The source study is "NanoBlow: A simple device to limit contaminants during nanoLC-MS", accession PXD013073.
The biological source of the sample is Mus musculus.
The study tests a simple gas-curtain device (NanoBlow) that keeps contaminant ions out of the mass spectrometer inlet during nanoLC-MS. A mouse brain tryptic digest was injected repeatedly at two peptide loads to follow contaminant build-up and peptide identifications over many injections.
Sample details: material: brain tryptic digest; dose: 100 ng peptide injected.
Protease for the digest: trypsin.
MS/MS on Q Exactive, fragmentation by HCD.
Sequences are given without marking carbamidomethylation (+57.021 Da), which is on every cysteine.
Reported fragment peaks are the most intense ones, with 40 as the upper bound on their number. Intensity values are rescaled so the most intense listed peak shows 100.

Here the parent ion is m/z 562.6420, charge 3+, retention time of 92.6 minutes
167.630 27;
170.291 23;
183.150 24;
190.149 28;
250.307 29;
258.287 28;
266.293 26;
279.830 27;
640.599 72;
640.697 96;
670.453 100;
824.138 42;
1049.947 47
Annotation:
670.453 → y_6
Best candidate: VAEDEFDPIPVLITK - tentative
Observed mass: 1684.904 Da